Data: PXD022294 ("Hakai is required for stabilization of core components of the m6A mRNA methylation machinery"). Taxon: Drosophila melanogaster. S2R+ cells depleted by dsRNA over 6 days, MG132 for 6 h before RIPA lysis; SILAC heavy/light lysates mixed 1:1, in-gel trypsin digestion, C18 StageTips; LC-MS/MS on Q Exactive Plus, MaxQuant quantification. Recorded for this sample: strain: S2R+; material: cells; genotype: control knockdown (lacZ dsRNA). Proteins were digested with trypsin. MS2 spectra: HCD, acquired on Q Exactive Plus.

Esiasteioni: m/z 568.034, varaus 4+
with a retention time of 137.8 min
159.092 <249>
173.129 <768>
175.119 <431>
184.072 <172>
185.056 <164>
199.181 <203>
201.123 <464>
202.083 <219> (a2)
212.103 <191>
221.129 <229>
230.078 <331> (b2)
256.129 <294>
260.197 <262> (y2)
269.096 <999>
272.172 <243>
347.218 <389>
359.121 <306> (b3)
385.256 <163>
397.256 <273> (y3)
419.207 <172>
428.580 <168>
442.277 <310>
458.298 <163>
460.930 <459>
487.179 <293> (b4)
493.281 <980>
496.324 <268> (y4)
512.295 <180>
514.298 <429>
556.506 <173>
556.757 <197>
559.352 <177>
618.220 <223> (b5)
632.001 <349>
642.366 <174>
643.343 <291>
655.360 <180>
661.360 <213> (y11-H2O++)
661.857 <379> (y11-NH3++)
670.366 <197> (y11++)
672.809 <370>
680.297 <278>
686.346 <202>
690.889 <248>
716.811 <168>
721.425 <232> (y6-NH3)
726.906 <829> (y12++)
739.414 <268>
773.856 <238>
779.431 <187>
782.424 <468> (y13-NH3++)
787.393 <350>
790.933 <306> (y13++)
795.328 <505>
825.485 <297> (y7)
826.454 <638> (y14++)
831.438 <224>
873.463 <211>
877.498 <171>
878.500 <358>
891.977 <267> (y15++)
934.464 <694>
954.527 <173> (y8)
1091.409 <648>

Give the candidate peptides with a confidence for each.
{"NDEQMAQLQEKESEIVHLK": "99%"}

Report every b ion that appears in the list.
b2, b3, b4 and b5.